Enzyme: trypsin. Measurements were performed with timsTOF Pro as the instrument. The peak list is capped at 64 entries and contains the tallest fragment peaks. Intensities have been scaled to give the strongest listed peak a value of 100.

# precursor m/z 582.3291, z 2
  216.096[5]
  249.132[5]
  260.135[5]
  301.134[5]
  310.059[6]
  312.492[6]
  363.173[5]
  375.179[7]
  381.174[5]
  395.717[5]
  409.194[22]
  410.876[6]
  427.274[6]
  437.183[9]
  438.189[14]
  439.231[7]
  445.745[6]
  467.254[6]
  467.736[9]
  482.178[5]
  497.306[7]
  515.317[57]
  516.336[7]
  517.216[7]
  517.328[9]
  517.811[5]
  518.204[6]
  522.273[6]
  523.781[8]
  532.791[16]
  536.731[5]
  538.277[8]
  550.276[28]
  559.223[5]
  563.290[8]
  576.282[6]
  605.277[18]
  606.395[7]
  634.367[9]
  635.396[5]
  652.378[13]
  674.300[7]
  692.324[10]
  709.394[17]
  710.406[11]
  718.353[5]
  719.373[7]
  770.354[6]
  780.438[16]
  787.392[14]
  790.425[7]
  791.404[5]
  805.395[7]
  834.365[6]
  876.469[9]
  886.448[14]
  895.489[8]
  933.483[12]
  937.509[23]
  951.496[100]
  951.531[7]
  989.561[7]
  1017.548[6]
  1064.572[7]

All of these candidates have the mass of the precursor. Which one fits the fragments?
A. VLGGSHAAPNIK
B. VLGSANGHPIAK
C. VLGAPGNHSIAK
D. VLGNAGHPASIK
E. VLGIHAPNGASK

Candidate D, VLGNAGHPASIK. Counting the matched b and y ions gives 6 for A, 4 for B, 4 for C, 8 for D and 4 for E.

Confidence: probable
Other possibilities: VLGNAGHPASLK (unlikely)
Peaks accounted for, taking the likeliest candidate: 515.317 y(5), 652.378 y(6), 709.394 y(7), 780.438 y(8), 951.496 y(10), 1064.572 y(11), 532.791 y(11)^2, 1017.548 b(11), 497.306 y(5)-H2O, 634.367 y(6)-H2O, 876.469 y(9)-H2O, 439.231 y(9)-NH3^2, 933.483 y(10)-H2O, 467.254 y(10)-H2O^2, 467.736 y(10)-NH3^2, 523.781 y(11)-H2O^2, 886.448 b(10)-H2O, 363.173 int. AGHP